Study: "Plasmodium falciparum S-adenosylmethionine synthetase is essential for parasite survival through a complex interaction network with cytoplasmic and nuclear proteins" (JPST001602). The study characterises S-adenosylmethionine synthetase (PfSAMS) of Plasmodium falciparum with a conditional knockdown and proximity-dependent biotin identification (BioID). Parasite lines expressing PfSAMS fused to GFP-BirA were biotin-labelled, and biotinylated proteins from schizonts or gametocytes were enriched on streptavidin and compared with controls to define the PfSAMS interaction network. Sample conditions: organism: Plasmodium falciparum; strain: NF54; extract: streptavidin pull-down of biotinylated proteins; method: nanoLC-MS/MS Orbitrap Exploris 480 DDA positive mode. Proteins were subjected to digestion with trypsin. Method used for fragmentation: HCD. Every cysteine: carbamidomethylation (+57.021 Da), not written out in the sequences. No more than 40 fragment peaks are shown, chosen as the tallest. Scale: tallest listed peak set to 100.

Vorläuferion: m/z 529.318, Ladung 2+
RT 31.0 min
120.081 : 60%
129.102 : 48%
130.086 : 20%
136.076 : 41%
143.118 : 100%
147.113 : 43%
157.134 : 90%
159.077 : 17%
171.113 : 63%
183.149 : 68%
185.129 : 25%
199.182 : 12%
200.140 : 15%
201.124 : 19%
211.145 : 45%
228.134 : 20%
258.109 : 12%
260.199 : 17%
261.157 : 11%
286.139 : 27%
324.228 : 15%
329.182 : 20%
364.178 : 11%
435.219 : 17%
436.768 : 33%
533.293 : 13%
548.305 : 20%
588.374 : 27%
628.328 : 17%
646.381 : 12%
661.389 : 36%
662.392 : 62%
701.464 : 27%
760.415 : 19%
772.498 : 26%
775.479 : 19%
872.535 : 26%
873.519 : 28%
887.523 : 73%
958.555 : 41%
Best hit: AIINISAIDK
How sure: near certain, 99%
Molecular formula: C47H84N12O15
Theoretical neutral mass: 1056.6179 Da
Matched intensity: 23%
Bond coverage: 5 of 9
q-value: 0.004
Termini: one end was not made by the enzyme
Fragment annotation:
157.134	a2
129.102	y1-H2O
147.113	y1
873.519	y8
185.129	b2
130.086	y1-NH3
760.415	y7
533.293	y5
646.381	y6